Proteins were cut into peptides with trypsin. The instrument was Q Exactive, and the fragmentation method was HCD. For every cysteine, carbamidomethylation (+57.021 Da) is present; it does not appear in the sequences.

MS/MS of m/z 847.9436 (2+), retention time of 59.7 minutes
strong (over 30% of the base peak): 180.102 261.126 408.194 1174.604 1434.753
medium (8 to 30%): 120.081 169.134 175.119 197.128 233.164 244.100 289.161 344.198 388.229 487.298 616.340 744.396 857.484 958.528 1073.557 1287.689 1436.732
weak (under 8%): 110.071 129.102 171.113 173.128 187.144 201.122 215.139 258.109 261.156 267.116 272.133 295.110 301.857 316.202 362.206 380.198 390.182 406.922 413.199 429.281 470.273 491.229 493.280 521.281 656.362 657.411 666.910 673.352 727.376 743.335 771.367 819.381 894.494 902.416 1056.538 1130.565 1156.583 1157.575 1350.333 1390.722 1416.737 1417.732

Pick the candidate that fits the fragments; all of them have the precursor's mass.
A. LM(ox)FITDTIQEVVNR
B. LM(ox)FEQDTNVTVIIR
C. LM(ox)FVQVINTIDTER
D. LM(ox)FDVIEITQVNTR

Answer: A

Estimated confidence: 0.99
Matched peaks: 120.081 -> immonium F; 175.119 -> y1; 187.144 -> int IT-CO; 197.128 -> b2-CH4SO; 215.139 -> int IT; 258.109 -> int QE; 261.126 -> b2; 267.116 -> int M(ox)F-CO; 272.133 -> y2-NH3; 289.161 -> y2; 295.110 -> int M(ox)F; 344.198 -> b3-CH4SO; 362.206 -> int FIT; 380.198 -> a3; 388.229 -> y3; 390.182 -> b3-H2O; 408.194 -> b3; 470.273 -> y4-NH3; 487.298 -> y4; 493.280 -> a4; 521.281 -> b4; 616.340 -> y5; 673.352 -> b6-CH4SO; 727.376 -> y6-NH3; 744.396 -> y6; 857.484 -> y7; 958.528 -> y8; 1056.538 -> y9-NH3; 1073.557 -> y9; 1157.575 -> y10-NH3; 1174.604 -> y10; 1287.689 -> y11; 1416.737 -> y12-H2O; 1417.732 -> y12-NH3; 1434.753 -> y12